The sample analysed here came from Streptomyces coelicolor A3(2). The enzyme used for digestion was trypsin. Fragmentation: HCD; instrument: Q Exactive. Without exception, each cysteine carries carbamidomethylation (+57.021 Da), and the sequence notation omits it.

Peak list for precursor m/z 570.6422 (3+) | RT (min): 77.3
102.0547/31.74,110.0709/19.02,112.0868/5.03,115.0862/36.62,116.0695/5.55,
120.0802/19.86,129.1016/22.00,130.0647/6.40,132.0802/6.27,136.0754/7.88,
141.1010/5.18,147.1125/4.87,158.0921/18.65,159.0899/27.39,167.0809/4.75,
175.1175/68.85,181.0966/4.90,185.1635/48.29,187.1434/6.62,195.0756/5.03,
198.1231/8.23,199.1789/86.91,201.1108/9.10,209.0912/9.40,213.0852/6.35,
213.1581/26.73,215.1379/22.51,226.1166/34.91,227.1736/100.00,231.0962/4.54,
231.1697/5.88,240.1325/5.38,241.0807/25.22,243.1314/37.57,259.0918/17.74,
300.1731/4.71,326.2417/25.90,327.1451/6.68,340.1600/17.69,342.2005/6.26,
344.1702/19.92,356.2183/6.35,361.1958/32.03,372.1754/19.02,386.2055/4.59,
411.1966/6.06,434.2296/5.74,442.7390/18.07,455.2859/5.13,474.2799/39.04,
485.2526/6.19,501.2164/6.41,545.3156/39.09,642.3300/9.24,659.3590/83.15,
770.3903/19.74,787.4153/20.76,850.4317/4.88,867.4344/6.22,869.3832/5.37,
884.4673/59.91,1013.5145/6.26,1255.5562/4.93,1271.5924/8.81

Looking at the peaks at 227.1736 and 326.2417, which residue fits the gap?
gap=99.0681; residue=valine (V); residue mass=99.0684

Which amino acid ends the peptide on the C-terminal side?
Arginine (R).

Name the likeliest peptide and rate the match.
1) LLVIEEEPQNALWR, probability 99%

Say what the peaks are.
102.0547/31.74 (imm. E),110.0709/19.02 (?),112.0868/5.03 (imm. R-NH3),115.0862/36.62 (?),116.0695/5.55 (?),
120.0802/19.86 (?),129.1016/22.00 (?),130.0647/6.40 (?),132.0802/6.27 (?),136.0754/7.88 (?),
141.1010/5.18 (?),147.1125/4.87 (?),158.0921/18.65 (y1-NH3),159.0899/27.39 (imm. W),167.0809/4.75 (?),
175.1175/68.85 (y1),181.0966/4.90 (?),185.1635/48.29 (internal-LV-CO),187.1434/6.62 (?),195.0756/5.03 (?),
198.1231/8.23 (internal-PQ-CO),199.1789/86.91 (a2),201.1108/9.10 (?),209.0912/9.40 (?),213.0852/6.35 (?),
213.1581/26.73 (internal-LV),215.1379/22.51 (internal-IE-CO),226.1166/34.91 (internal-PQ),227.1736/100.00 (b2),231.0962/4.54 (internal-EE-CO),
231.1697/5.88 (?),240.1325/5.38 (?),241.0807/25.22 (internal-EE-H2O),243.1314/37.57 (internal-IE),259.0918/17.74 (internal-EE),
300.1731/4.71 (?),326.2417/25.90 (b3),327.1451/6.68 (?),340.1600/17.69 (internal-PQN),342.2005/6.26 (internal-VIE),
344.1702/19.92 (y2-NH3),356.2183/6.35 (?),361.1958/32.03 (y2),372.1754/19.02 (internal-IEE),386.2055/4.59 (?),
411.1966/6.06 (internal-PQNA),434.2296/5.74 (?),442.7390/18.07 (y7^2),455.2859/5.13 (internal-LVIE),474.2799/39.04 (y3),
485.2526/6.19 (?),501.2164/6.41 (internal-IEEE),545.3156/39.09 (y4),642.3300/9.24 (y5-NH3),659.3590/83.15 (y5),
770.3903/19.74 (y6-NH3),787.4153/20.76 (y6),850.4317/4.88 (?),867.4344/6.22 (y7-NH3),869.3832/5.37 (?),
884.4673/59.91 (y7),1013.5145/6.26 (y8),1255.5562/4.93 (?),1271.5924/8.81 (y10)

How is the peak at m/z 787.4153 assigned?
Peak m/z 787.4153 -> y6: the last 6 residues (QNALWR), charge 1+.

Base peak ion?
m/z 227.1736: b2, the first 2 residues (LL), charge 1+.